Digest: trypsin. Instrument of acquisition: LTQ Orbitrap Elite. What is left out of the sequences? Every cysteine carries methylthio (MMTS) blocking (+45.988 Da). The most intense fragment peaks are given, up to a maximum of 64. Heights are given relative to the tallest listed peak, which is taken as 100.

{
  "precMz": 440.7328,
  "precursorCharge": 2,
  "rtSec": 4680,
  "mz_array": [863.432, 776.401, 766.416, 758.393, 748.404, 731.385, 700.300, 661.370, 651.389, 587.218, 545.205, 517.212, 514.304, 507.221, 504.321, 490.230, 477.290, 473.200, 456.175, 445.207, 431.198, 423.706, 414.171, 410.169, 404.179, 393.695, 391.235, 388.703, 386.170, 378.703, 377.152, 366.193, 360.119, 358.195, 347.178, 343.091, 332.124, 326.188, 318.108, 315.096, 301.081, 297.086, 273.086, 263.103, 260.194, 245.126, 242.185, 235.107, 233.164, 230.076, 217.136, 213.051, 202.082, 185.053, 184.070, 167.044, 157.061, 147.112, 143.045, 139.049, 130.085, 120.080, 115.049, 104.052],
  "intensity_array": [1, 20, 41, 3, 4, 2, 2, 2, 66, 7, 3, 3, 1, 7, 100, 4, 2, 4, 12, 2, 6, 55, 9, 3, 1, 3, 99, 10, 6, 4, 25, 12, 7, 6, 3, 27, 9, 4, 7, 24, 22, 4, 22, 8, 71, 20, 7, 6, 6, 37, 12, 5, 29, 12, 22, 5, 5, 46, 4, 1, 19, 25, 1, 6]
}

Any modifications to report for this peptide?
No, none to report.

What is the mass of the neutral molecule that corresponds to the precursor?
Applying (m/z − 1.00728) × 2 yields 879.451 Da.

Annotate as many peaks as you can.
y1 +K at 147.112 | y2 +L at 260.194 | y3 +M at 391.235 | y4 +L at 504.321 | y5 +F at 651.389 | y6 +D at 766.416 | b2 +ND at 230.076 | b4 +FL at 490.230 | y1-NH3 at 130.085 | y2-H2O at 242.185 | y6-H2O at 748.404 | b2-NH3 at 213.051 | b3-NH3 at 360.119 | b4-NH3 at 473.200 | a2 at 202.082 | internal DF-CO at 235.107 | internal DF at 263.103 | M immonium at 104.052 | F immonium at 120.080

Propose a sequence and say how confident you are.
* NDFLMLK (confidence 99%)

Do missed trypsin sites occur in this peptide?
No missed cleavages.

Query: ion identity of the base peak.
The ion y4 accounts for m/z 504.321: the last 4 residues (LMLK), charge 1+.

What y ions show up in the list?
y1, y2, y3, y4, y5 and y6.

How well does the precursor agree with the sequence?
The calculated value is m/z 440.7335, and the resulting error is -1.6 ppm.